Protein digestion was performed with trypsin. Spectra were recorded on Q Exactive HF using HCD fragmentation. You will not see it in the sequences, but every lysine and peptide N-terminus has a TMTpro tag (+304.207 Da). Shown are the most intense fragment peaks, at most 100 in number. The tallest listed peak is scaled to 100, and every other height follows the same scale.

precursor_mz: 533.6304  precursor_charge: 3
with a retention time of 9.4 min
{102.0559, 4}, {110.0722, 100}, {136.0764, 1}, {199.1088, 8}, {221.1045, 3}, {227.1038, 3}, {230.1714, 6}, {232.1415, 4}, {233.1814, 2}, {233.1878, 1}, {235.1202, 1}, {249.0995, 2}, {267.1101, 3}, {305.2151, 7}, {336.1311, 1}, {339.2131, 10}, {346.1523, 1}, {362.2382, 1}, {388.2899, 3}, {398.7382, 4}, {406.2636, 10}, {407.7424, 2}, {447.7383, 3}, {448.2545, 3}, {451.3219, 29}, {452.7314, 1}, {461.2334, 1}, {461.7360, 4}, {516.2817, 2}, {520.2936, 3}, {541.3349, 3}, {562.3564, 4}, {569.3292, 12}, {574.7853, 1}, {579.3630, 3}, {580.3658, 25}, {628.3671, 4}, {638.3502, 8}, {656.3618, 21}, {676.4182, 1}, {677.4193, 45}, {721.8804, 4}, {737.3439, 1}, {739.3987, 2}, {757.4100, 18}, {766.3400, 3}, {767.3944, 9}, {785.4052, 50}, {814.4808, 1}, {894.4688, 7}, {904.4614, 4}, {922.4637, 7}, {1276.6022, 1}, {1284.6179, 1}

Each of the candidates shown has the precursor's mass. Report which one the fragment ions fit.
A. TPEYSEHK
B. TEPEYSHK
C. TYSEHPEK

(C)
Series b and y, matched ions: 3 for A, 3 for B and 13 for C.

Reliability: 0.99
Marked peaks:
immonium E	102.0559
immonium H	110.0722
immonium Y	136.0764
int(PE-CO)	199.1088
int(PE)	227.1038
int(HP)	235.1202
int(EH-H2O)	249.0995
int(EH)	267.1101
intact tag	305.2151
y3(2+)	339.2131
y4-H2O(2+)	398.7382
b1	406.2636
y4(2+)	407.7424
y1	451.3219
b5-H2O(2+)	452.7314
b5(2+)	461.7360
a2	541.3349
y2-H2O	562.3564
b2	569.3292
b7(2+)	574.7853
y2	580.3658
a3	628.3671
b3-H2O	638.3502
b3	656.3618
y3	677.4193
a4	757.4100
b4-H2O	767.3944
b4	785.4052
y4	814.4808
a5	894.4688
b5-H2O	904.4614
b5	922.4637